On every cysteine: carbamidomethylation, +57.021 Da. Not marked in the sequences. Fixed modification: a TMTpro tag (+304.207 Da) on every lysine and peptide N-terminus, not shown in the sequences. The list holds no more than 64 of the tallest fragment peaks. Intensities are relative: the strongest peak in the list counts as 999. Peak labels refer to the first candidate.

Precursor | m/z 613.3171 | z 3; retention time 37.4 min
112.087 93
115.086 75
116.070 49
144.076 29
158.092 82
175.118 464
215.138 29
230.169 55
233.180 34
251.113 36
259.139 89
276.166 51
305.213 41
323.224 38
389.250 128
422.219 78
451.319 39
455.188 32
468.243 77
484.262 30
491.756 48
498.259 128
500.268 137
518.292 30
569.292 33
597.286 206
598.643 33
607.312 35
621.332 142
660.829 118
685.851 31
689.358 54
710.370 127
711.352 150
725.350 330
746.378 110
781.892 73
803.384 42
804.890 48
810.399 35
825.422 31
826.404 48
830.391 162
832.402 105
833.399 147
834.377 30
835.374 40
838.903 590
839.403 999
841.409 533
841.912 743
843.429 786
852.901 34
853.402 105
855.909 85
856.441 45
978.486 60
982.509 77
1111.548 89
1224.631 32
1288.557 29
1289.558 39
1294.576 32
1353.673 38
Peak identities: {"immonium R-NH3": 112.087, "y1-NH3+": 158.092, "y1+": 175.118, "internal IT": 215.138, "y2-NH3+": 259.139, "y2+": 276.166, "tag ion": 305.213, "y3+": 389.250, "y8++": 422.219, "internal PGGNE": 455.188, "b1+": 468.243, "y9-NH3++": 491.756, "b5++": 498.259, "y9++": 500.268, "y4+": 518.292, "a2+": 569.292, "b2+": 597.286, "precursor-H2O+++": 607.312, "y11++": 621.332, "b9++": 660.829, "y12++": 685.851, "y6+": 689.358, "b3+": 710.370, "b10++": 725.350, "y7+": 746.378, "b11++": 781.892, "y8-H2O+": 825.422, "y8-NH3+": 826.404, "y8+": 843.429, "b5-NH3+": 978.486, "y9-NH3+": 982.509, "y10-NH3+": 1111.548, "y11-NH3+": 1224.631, "y12-NH3+": 1353.673}
Candidate: M(diox)ELERPGGNEITR
Certainty: 0.90
PTMs: dioxidation on M1 | Monoisotopic mass: 1836.9325 Da | Error: -1.6 ppm | Intensity explained: 47% | Cleavages seen: 11 of 12 | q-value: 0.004 | From protein: Fibrinogen alpha chain (FGA, P02671) | Position in protein: 259-271 | Taxon: Homo sapiens | Neutral mass: 1836.929 Da | Order taken from the database: G8-N9

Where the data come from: The sample is from Homo sapiens. Proteolysis was carried out with trypsin. The measurements used Orbitrap Exploris 480 as the mass spectrometer and HCD for fragmentation.